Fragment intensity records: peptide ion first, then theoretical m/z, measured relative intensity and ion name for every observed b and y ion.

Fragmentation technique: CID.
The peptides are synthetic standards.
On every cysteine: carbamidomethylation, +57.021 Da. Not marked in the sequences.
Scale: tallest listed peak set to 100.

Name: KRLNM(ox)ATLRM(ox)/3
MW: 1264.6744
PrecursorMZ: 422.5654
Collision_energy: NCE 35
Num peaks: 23
143.105 1 b2 2+
166.053 9 y1
199.647 1 b3 2+
218.123 2 y3 2+
268.647 16 y4 2+
285.203 4 b2
304.165 4 y5 2+
322.154 99 y2
330.187 9 b5 2+
365.705 27 b6 2+
377.683 6 y6 2+
435.238 52 y3
491.246 4 y8 2+
512.330 8 b4
536.286 100 y4
550.821 22 b9 2+
569.297 23 y9 2+
607.323 47 y5
659.366 2 b5
730.403 1 b6
754.359 2 y6
831.451 1 b7
868.402 1 y7

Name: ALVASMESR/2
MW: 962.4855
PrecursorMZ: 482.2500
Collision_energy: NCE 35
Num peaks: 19
175.119 2 y1
185.128 38 b2
261.621 1 y4 2+
262.151 16 y2
284.197 39 b3
305.137 1 y5 2+
355.234 31 b4
390.189 54 y7 2+
391.194 19 y3
442.266 15 b5
446.731 5 y8 2+
522.234 24 y4
573.307 8 b6
609.266 71 y5
680.303 100 y6
702.349 10 b7
779.372 87 y7
789.381 2 b8
892.456 1 y8

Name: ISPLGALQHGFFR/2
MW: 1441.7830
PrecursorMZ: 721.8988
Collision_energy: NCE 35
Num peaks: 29
298.176 1 b3
322.187 1 y2
411.260 1 b4
452.743 2 y7 2+
459.264 1 b9 2+
468.282 1 b5
469.256 2 y3
488.262 1 y8 2+
516.772 4 y9 2+
526.277 8 y4
539.319 3 b6
561.309 1 b11 2+
573.314 2 y10 2+
621.841 100 y11 2+
634.843 1 b12 2+
652.403 3 b7
663.336 11 y5
665.357 14 y12 2+
780.461 3 b8
791.395 9 y6
904.479 8 y7
917.520 4 b9
974.542 2 b10
975.516 4 y8
1032.537 12 y9
1121.610 2 b11
1145.621 2 y10
1242.674 2 y11
1268.679 2 b12

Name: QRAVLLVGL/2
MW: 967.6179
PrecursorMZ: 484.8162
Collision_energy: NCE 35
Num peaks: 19
189.123 47 y2
228.140 1 b4 2+
285.167 2 b2
288.192 34 y3
341.224 14 b6 2+
356.204 1 b3
390.758 99 b7 2+
401.276 13 y4
419.269 77 b8 2+
420.787 1 y8 2+
455.272 14 b4
514.360 10 y5
568.357 16 b5
613.428 1 y6
681.441 75 b6
684.465 1 y7
780.509 100 b7
837.531 13 b8
840.567 1 y8

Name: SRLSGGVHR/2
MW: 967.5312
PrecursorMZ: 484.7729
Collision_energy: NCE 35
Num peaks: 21
175.119 57 y1
244.140 18 b2
251.143 2 b5 2+
263.148 3 y5 2+
306.664 4 y6 2+
312.178 9 y2
329.188 5 b7 2+
357.224 10 b3
363.206 8 y7 2+
397.717 25 b8 2+
411.246 11 y3
441.257 17 y8 2+
444.257 7 b4
468.268 46 y4
501.278 5 b5
525.289 17 y5
612.321 33 y6
657.368 33 b7
725.405 60 y7
794.427 100 b8
881.506 1 y8

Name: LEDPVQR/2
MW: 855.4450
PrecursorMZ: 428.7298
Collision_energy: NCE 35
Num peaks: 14
175.119 2 y1
243.134 42 b2
250.153 1 y4 2+
303.178 2 y2
307.666 5 y5 2+
358.161 23 b3
372.188 2 y6 2+
402.246 1 y3
455.214 1 b4
499.299 35 y4
554.282 1 b5
614.326 100 y5
682.341 3 b6
743.368 6 y6

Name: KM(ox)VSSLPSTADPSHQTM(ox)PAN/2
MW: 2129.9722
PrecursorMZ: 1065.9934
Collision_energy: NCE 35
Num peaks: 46
301.151 1 y3
375.206 2 b3
448.186 3 y4
462.238 2 b4
549.234 5 y5
549.270 5 b5
557.235 1 y10 2+
567.279 1 b11 2+
615.805 1 b12 2+
643.278 1 y12 2+
662.354 32 b6
677.292 2 y6
686.794 1 y13 2+
759.407 2 b7
791.862 3 y15 2+
791.880 3 b15 2+
814.351 7 y7
835.378 2 y16 2+
842.404 5 b16 2+
846.439 4 b8
878.894 1 y17 2+
901.383 2 y8
915.922 59 b17 2+
928.428 3 y18 2+
947.487 2 b9
964.448 2 b18 2+
998.436 91 y9
999.967 54 b19 2+
1001.946 48 y19 2+
1018.524 11 b10
1113.463 7 y10
1133.551 100 b11
1184.500 3 y11
1230.604 1 b12
1285.548 5 y12
1317.635 3 b13
1372.580 2 y13
1454.694 8 b14
1469.633 46 y14
1582.717 10 y15
1582.753 10 b15
1669.749 1 y16
1683.801 6 b16
1756.781 2 y17
1830.836 4 b17
1855.849 2 y18

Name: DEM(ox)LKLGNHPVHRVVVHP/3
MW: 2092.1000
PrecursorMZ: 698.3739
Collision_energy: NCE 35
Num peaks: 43
226.137 1 y4 2+
245.077 2 b2
253.130 5 y2
317.149 1 b5 2+
352.198 1 y3
353.722 1 y6 2+
392.112 11 b3
402.202 1 b7 2+
422.251 2 y7 2+
451.266 2 y4
459.223 1 b8 2+
471.785 2 y8 2+
505.196 6 b4
520.312 10 y9 2+
527.753 9 b9 2+
550.335 6 y5
576.279 3 b10 2+
588.841 8 y10 2+
625.814 9 b11 2+
633.291 10 b5
645.863 17 y11 2+
674.373 27 y12 2+
706.436 1 y6
730.915 31 y13 2+
746.375 7 b6
794.963 24 y14 2+
803.397 5 b7
821.928 4 b14 2+
843.495 9 y7
851.505 17 y15 2+
871.462 20 b15 2+
917.440 2 b8
920.996 100 b16 2+
925.023 9 y16 2+
942.563 3 y8
989.526 47 b17 2+
989.544 47 y17 2+
1039.616 6 y9
1054.499 11 b9
1151.551 2 b10
1176.675 1 y10
1250.620 1 b11
1387.679 1 b12

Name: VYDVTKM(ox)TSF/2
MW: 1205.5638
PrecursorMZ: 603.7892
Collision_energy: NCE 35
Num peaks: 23
253.118 22 y2
263.139 32 b2
315.152 1 y5 2+
354.166 6 y3
365.676 1 y6 2+
378.166 61 b3
415.210 2 y7 2+
427.210 1 b7 2+
472.723 2 y8 2+
477.234 33 b4
501.201 8 y4
521.250 40 b9 2+
554.255 12 y9 2+
578.282 17 b5
629.296 40 y5
706.377 9 b6
730.344 90 y6
829.412 35 y7
853.412 15 b7
944.439 100 y8
954.460 42 b8
1041.492 51 b9
1107.503 4 y9

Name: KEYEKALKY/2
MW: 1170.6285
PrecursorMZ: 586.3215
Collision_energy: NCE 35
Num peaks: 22
182.081 5 y1
247.652 1 y4 2+
258.145 1 b2
310.176 3 y2
375.195 1 b6 2+
376.221 1 y6 2+
421.208 2 b3
423.260 1 y3
431.737 1 b7 2+
457.753 1 y7 2+
494.297 1 y4
495.785 100 b8 2+
522.274 1 y8 2+
550.251 1 b4
622.392 2 y5
678.346 2 b5
749.383 1 b6
751.435 1 y6
862.467 10 b7
914.498 4 y7
990.562 1 b8
1043.541 4 y8